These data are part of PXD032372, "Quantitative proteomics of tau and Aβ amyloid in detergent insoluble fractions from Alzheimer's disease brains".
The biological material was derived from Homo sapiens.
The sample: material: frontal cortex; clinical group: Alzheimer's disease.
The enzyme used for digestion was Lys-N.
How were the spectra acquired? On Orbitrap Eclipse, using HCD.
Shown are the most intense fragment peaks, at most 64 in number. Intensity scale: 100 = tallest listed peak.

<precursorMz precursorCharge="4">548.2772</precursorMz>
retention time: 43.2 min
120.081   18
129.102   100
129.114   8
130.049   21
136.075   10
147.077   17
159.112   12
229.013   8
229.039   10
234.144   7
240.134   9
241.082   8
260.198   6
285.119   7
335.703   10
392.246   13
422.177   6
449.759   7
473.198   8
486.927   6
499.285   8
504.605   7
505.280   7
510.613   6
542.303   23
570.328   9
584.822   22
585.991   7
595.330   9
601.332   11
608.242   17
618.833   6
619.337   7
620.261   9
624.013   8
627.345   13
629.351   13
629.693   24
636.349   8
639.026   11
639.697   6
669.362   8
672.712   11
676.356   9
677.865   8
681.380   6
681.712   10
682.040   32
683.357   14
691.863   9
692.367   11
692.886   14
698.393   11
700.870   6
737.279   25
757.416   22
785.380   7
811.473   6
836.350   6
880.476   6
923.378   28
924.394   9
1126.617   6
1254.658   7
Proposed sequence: KRGDQLLSVNGVSVEGEHHE
Confidence: 0.99
Other contenders: none close
PTMs: none; Chemical formula: C91H148N30O33; Calculated monoisotopic mass: 2189.0825 Da; Precursor mass error: -1.3 ppm; Matched intensity: 24%; Backbone bonds with an ion: 11 of 19; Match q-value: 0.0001; Stretches of unproven order: K1-L6, N10-G11, G16-E17, H19-E20
Labelled peaks: y2+ at 285.12, y3+ at 422.18, y5+ at 608.24, y6+ at 737.28, y7+ at 836.35, y8+ at 923.38, b6+ at 698.39, b7+ at 811.47, b8++ at 449.76, b9++ at 499.29, b11++ at 584.82, b13++ at 677.87, y1-H2O+ at 130.05, b13-NH3++ at 669.36, imm(R) at 129.11